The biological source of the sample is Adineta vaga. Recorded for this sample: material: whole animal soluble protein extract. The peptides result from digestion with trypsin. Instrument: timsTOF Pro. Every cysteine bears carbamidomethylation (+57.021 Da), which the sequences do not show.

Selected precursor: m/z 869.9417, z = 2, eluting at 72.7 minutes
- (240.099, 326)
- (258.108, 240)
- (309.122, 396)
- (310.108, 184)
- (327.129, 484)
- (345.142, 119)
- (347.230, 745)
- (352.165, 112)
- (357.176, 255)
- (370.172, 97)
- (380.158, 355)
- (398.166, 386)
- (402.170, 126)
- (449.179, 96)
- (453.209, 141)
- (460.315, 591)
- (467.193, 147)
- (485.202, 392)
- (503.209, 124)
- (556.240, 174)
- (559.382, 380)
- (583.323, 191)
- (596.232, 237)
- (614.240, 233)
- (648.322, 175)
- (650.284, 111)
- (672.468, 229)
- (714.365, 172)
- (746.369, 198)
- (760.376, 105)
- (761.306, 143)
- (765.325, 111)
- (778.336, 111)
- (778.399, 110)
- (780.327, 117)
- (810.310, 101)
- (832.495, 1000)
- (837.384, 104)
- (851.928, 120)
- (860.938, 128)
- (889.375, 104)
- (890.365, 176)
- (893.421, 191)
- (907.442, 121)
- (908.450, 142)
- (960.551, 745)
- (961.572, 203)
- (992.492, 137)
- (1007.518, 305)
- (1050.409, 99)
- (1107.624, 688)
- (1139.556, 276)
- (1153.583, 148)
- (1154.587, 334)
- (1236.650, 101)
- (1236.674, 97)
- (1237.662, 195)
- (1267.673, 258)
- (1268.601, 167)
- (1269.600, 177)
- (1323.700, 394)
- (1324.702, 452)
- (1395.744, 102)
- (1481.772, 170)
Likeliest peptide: EQSASEFQCIVISLK
Assignment confidence: near certain
Mods: only the fixed ones
Bond coverage: 11 of 14
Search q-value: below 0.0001
Observed mass: 1737.869 Da
Residues the ladder does not order: E1-Q2, S13-K15
Interpreted peaks: b2-H2O at 240.099, b2 at 258.108, b3-H2O at 327.129, b3 at 345.142, y3 at 347.230, b4-H2O at 398.166, y4 at 460.315, b5-H2O at 485.202, b5 at 503.209, y5 at 559.382, b6-H2O at 614.240, y6 at 672.468, b7-H2O at 761.306, y7 at 832.495, parent-H2O++ at 860.938, b8-H2O at 889.375, b8-NH3 at 890.365, y8 at 960.551, y9 at 1107.624, y10 at 1236.674, y11 at 1323.700, y11 iso1 at 1324.702, y13 at 1481.772